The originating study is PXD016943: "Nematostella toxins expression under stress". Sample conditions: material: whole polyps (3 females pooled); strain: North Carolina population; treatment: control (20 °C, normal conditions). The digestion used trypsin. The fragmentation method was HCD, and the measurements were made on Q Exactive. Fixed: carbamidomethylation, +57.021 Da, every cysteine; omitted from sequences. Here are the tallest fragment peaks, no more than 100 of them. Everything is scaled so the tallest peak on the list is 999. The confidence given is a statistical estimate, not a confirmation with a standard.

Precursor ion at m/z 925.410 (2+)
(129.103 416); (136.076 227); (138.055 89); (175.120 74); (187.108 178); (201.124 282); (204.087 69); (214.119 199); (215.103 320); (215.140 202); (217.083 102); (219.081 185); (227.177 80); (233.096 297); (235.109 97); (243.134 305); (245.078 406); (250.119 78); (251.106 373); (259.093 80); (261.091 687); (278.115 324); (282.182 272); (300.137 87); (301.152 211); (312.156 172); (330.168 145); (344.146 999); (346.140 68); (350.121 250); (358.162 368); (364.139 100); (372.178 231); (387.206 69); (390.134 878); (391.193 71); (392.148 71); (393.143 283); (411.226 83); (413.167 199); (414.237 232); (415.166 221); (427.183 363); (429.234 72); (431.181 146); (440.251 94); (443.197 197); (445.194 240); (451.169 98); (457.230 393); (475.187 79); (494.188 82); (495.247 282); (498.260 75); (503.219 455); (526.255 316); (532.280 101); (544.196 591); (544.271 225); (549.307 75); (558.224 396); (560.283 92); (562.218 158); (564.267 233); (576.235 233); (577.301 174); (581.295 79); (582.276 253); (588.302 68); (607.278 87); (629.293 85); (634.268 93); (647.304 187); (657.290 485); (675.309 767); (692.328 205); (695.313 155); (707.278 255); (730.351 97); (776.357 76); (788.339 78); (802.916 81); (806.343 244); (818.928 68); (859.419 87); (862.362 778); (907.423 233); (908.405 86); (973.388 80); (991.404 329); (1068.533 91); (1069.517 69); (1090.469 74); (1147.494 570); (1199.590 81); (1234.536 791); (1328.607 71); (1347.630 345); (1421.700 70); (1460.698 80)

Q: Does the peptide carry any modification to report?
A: The answer is no.

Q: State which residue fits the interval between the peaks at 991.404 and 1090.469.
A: The spacing of 99.065 matches valine (V), whose residue mass is 99.068.

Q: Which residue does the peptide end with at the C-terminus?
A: It is lysine (K).

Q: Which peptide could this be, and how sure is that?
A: MEELLSGVEPMNEEDK
Match confidence: good, 90%
Could also be: nothing close

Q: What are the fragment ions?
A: 634.268 [y5]; 862.362 [y7]; 991.404 [y8]; 1090.469 [y9]; 1147.494 [y10]; 1234.536 [y11]; 1460.698 [y13]; 261.091 [b2]; 390.134 [b3]; 503.219 [b4]; 859.419 [b8]; 129.103 [y1-18]; 973.388 [y8-18]; 233.096 [a2]; 372.178 [EEL internal]

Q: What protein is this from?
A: ShKT domain-containing protein (NEMVEDRAFT_v1g240969, A7RVH8), residues 41 to 56.